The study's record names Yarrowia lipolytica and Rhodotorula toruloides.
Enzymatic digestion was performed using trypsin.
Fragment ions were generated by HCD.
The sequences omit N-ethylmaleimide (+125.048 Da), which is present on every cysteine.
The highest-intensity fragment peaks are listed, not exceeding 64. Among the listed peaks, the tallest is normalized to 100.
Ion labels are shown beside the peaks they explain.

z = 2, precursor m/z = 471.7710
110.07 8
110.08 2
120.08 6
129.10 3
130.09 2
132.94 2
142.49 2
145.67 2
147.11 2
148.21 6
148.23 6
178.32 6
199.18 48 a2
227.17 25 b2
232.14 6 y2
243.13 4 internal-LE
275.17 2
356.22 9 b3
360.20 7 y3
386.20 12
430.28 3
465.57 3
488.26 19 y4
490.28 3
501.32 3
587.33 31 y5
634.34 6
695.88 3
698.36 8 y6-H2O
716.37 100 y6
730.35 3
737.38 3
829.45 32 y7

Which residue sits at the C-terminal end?
R, arginine.

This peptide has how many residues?
It has 8 residues.

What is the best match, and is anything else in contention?
ILEVQQGR (99%)

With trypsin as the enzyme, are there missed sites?
Missed cleavages: none.

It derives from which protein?
Acetoacetate-CoA synthase (Rt10032_c08g3590, A0A511KGS7, Rhodotorula toruloides), residues 804 to 811; number of other genes with the same peptide: 3.

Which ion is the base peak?
m/z 716.37 corresponds to y6, i.e. the last 6 residues (EVQQGR), charge 1+.